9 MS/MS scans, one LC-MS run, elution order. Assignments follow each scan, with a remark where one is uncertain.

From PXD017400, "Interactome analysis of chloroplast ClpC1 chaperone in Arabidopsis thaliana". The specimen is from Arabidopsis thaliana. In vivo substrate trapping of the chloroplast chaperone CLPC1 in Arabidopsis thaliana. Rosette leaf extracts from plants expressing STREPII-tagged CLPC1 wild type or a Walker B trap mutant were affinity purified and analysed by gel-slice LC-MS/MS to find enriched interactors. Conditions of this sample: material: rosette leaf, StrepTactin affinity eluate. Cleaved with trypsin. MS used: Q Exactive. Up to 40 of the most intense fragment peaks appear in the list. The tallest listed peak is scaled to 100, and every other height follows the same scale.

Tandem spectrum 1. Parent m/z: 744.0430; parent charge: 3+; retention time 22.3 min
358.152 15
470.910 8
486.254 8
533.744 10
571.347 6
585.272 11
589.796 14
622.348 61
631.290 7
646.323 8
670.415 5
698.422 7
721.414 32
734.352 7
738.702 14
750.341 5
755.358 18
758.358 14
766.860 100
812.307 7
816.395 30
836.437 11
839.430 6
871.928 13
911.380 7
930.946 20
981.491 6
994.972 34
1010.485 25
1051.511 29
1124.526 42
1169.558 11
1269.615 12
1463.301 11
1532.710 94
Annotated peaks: y5 = 622.348; y6 +V = 721.414; y7 +D = 836.437; y8 +C[Propionamide] = 1010.485; y9 +N = 1124.526; y10^2 +H = 631.290; y13 +PSS = 1532.710; y13^2 = 766.860; y14^2 +V = 816.395; y17^2 +EDI = 994.972; y18^2 +L = 1051.511; b4 = 486.254; b6 +IV = 698.422; b13^2 = 755.358; y13-NH3^2 = 758.358; a6 = 670.415
Candidate sequences: {"KLEDIVPSSHNC[Propionamide]DVPHVNR": "likely"}

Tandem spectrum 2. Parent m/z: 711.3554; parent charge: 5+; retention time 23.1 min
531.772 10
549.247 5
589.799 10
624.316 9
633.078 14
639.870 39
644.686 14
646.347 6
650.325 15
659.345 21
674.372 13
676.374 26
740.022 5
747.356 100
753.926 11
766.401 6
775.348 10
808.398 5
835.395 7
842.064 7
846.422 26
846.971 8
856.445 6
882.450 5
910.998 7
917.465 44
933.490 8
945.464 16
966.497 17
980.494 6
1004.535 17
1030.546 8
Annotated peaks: y5 = 549.247; y7 +PT = 747.356; y8 +V = 846.422; y9 +A = 917.465; y10 +L = 1030.546; y13-H2O^2 = 650.325
Candidate sequences: {"EWKPKPVVN[Deamidated]HNTTRGSGASSTGETLAVPTEASDK": "long shot", "EWKPKPVVNHN[Deamidated]TTRGSGASSTGETLAVPTEASDK": "long shot", "EWKPKPVVNHNTTRGSGASSTGETLAVPTEASDK as its M+1 isotope": "long shot"}
Deamidation and a 13C precursor both add about 1 Da.

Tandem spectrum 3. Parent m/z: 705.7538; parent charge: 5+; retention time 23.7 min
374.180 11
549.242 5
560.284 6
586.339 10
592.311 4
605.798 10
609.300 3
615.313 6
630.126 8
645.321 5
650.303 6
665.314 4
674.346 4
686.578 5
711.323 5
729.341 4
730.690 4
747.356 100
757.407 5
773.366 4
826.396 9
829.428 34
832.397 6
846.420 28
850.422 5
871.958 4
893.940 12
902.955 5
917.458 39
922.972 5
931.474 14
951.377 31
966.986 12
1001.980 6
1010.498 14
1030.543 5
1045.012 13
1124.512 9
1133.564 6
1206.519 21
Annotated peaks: y6 = 650.303; y7 +P = 747.356; y7^2 = 374.180; y8 +V = 846.420; y9 +A = 917.458; y10 +L = 1030.543; y17^2 = 832.397; b16^2 = 902.955; b17^2 +G = 931.474; b18^2 +A = 966.986; b19^2 +S = 1010.498; y7-H2O = 729.341; b15-H2O^2 = 850.422; b16-H2O^2 = 893.940; b19-NH3^2 = 1001.980; b20-H2O^2 = 1045.012
Candidate sequences: {"EWKPKPVVNHN[Deamidated]TTQGSGASSTGETLAVPTEASDK": "toss-up", "EWKPKPVVN[Deamidated]HNTTQGSGASSTGETLAVPTEASDK": "long shot"}
The doubt is over which residue is modified.

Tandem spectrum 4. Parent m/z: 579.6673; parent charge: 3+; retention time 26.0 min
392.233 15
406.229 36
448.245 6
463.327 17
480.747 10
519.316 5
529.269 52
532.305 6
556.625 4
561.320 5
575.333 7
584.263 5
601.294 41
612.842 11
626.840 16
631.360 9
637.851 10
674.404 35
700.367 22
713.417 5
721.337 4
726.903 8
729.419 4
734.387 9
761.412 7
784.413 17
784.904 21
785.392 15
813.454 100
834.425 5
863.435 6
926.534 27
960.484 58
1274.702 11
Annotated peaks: y5 = 601.294; y6 +V = 700.367; y7 +L = 813.454; y8 +I = 926.534; y9^2 +H = 532.305; y11 +PN = 1274.702; y11^2 = 637.851; b6 = 674.404; b7^2 +H = 406.229; b9^2 +IL = 519.316; y5-NH3 = 584.263; PNHIL internal = 575.333
Candidate sequences: {"HVIIPNHILVPEAER": "very likely"}
Matched intensity: 50%
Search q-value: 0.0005

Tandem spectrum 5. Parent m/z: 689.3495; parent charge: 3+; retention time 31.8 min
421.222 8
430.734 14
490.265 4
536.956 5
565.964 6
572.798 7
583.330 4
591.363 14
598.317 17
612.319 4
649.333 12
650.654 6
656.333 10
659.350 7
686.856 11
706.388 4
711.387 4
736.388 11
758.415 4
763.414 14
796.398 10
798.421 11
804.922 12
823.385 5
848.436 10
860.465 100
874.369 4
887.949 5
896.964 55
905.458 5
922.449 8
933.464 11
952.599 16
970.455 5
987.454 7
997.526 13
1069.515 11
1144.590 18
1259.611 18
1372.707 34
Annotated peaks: y5 = 591.363; y6 +D = 706.388; y7 +G = 763.414; y8 +P = 860.465; y8^2 = 430.734; y9 +H = 997.526; y10 +F = 1144.590; y10^2 = 572.798; y11 +D = 1259.611; y12 +L = 1372.707; y12^2 = 686.856; y13^2 +V = 736.388; y14^2 +H = 804.922; y15^2 +S = 848.436; y16^2 +P = 896.964; b8 = 922.449; b9 +F = 1069.515; y9-H2O^2 = 490.265; y14-NH3^2 = 796.398; y16-H2O^2 = 887.949; PSHV internal = 421.222; PSHVLD internal = 649.333
Candidate sequences: {"VC[Propionamide]PSHVLDFHPGDAFVVR": "likely"}

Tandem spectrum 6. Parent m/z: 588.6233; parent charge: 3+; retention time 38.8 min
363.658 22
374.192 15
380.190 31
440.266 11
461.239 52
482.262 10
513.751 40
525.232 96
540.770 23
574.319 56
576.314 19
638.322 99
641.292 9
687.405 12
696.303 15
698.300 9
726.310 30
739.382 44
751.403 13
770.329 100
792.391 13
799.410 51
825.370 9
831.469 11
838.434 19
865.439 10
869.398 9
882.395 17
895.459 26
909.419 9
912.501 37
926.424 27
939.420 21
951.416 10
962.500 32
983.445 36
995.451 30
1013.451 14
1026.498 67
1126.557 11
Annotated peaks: y5 = 525.232; y6 +I = 638.322; y7 +L = 751.403; y8 +S = 838.434; y9 +G = 895.459; b7 = 770.329; b8 +V = 869.398; b9 +G = 926.424; b10 +S = 1013.451; y5-CH4SO = 461.239; y6-CH4SO = 574.319; y7-CH4SO = 687.405; b10-H2O = 995.451
Candidate sequences: {"FALSPTEVGSLISM[Oxidation]GSK, carrying an aluminium ion in place of three protons (+23.958 Da) at an undetermined site": "toss-up"}

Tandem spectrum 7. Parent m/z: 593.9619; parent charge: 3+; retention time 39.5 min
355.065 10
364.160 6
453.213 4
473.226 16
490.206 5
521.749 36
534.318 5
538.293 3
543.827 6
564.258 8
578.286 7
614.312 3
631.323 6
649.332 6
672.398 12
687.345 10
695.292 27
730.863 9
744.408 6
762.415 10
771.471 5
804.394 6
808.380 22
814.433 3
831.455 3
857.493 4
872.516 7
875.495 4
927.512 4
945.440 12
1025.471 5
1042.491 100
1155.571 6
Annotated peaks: y4 = 564.258; y5 +M = 695.292; y6 +I = 808.380; y7 +H = 945.440; y7^2 = 473.226; y8 +P = 1042.491; y8^2 = 521.749; y9 +L = 1155.571; y9^2 = 578.286; y11^2 +FA = 687.345; y12^2 +S = 730.863; y13^2 +F = 804.394; y3-NH3 = 490.206; y8-NH3 = 1025.471; AFSF internal = 453.213
Candidate sequences: {"TAFSFALPHIMGW[Dioxidation]NR": "very likely"}
Matched intensity: 73%
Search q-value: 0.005

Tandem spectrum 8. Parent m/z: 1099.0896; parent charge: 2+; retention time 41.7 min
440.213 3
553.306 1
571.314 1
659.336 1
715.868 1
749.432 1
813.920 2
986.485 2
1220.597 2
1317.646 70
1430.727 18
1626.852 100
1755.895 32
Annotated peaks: y9 = 986.485; y11 +SF = 1220.597; y12 +P = 1317.646; y12^2 = 659.336; y13 +L = 1430.727; y13^2 = 715.868; y15 +PV = 1626.852; y15^2 = 813.920; y16 +E = 1755.895; b6 = 571.314; b6-H2O = 553.306; b8-H2O = 749.432
Candidate sequences: {"AALSVEPVLPSFTEID[Dehydrated]SGNLR": "long shot", "AALSVEPVLPSFT[Dehydrated]EIDSGNLR": "long shot", "AALSVEPVLPSFTE[Dehydrated]IDSGNLR": "long shot"}
The doubt is over which residue is modified.

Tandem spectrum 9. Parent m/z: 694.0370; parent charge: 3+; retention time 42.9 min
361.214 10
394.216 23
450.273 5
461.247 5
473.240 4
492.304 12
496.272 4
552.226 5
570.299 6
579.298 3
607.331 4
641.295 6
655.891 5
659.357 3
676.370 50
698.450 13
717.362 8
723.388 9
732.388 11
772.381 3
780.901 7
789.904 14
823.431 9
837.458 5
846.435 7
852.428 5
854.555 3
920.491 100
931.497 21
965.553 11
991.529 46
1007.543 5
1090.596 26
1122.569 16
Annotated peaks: y6 = 698.450; y7 +R = 854.555; y8^2 +E = 492.304; y9 +D[Cation:Al] = 1122.569; y12^2 +EVI = 732.388; y13^2 +D = 789.904; y14^2 +I = 846.435; y16^2 +GI = 931.497; y11-NH3^2 = 659.357; y12-H2O^2 = 723.388; y13-H2O^2 = 780.901; b15-H2O^2 = 852.428
Candidate sequences: {"AFGIIDEVIDERPLELVK plus an aluminium ion in place of three protons (+23.958 Da), site not determined": "toss-up"}